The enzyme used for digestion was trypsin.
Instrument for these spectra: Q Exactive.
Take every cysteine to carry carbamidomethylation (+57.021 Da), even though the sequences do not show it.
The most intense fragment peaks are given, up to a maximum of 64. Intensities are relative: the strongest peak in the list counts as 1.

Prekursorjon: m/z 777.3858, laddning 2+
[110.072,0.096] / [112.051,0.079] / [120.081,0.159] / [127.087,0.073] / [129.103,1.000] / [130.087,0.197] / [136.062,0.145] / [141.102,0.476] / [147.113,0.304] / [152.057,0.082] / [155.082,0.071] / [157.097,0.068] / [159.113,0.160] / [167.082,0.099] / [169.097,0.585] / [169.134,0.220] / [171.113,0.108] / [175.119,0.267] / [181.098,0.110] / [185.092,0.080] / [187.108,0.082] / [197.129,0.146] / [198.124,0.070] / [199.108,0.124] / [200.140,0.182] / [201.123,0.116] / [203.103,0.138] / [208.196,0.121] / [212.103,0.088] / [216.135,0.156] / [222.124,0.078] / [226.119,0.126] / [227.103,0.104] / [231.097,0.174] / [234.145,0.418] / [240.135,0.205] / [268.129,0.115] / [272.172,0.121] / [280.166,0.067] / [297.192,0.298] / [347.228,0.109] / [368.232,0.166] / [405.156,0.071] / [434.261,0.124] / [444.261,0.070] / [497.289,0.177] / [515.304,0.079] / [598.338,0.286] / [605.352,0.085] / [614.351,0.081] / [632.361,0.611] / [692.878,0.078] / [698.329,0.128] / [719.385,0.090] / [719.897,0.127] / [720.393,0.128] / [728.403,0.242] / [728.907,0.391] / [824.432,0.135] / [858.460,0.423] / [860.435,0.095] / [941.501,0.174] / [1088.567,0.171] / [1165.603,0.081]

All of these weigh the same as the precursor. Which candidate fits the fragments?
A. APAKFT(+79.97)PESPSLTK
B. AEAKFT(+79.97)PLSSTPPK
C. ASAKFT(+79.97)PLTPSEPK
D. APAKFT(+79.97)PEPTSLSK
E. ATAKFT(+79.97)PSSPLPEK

Answer: D
A count of matched b and y ions gives 7 for A, 1 for B, 1 for C, 10 for D and 1 for E.

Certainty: very high
Assigned peaks: 147.11 [y1] | 234.15 [y2] | 347.23 [y3] | 434.26 [y4] | 632.36 [y6] | 858.46 [y8] | 169.10 [b2] | 240.14 [b3] | 368.23 [b4] | 515.30 [b5] | 129.10 [y1-H2O] | 130.09 [y1-NH3] | 216.14 [y2-H2O] | 614.35 [y6-H2O] | 941.50 [y9-H3PO4] | 1088.57 [y10-H3PO4] | 692.88 [y13-H3PO4 2+] | 222.12 [b3-H2O] | 497.29 [b5-H2O] | 598.34 [b6-H3PO4] | 824.43 [b8-H3PO4] | 141.10 [a2] | 728.40 [parent-H3PO4 2+] | 171.11 [internal PT-CO] | 181.10 [internal PT-H2O] | 199.11 [internal PT] | 200.14 [internal AK] | 201.12 [internal SL] | 227.10 [internal PE] | 297.19 [internal PAK] | 444.26 [internal PAKF] | 120.08 [F immonium] | 728.91 [parent-H3PO4 2+ isotope]